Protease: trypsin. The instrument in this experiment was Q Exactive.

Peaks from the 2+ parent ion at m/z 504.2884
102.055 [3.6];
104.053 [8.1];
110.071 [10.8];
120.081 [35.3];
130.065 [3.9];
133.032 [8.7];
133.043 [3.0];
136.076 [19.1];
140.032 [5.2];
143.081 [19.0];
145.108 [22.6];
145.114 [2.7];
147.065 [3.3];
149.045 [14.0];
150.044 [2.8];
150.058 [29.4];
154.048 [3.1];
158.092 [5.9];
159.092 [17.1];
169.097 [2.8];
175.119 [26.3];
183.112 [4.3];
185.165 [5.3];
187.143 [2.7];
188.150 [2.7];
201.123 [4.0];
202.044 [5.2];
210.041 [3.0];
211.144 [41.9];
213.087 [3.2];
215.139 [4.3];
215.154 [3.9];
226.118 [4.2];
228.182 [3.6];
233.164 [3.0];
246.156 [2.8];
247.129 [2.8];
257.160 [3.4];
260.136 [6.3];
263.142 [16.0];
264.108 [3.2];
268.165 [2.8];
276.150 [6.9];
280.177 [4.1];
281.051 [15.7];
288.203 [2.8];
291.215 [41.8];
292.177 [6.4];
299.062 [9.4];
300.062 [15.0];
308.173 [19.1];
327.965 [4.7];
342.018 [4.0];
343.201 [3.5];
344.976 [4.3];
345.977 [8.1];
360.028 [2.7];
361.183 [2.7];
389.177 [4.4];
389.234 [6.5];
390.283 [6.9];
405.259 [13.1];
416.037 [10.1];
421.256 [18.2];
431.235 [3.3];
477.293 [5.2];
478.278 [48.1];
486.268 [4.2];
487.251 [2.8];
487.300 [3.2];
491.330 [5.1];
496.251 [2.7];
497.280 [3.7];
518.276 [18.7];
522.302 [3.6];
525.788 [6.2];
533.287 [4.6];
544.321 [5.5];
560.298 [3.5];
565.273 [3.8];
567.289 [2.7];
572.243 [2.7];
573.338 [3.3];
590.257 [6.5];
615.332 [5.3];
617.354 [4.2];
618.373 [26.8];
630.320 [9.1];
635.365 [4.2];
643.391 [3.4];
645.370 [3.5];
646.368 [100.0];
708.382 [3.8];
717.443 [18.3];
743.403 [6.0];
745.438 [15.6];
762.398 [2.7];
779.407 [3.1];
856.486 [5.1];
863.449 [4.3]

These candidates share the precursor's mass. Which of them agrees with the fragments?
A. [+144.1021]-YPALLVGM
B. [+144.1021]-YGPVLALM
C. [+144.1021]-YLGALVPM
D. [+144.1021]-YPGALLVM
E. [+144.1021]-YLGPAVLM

Result: E, [+144.1021]-YLGPAVLM. The matched b and y ions number 2 for A, 5 for B, 4 for C, 4 for D and 7 for E.

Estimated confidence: confident
Assigned peaks: 104.053 [M immonium], 136.076 [Y immonium], 145.108 [cleaved tag], 150.058 [y1], 226.118 [internal-GPA], 263.142 [y2], 268.165 [internal-LGP], 280.177 [a1], 308.173 [b1], 421.256 [b2], 478.278 [b3], 618.373 [a5], 646.368 [b5], 717.443 [a6], 745.438 [b6]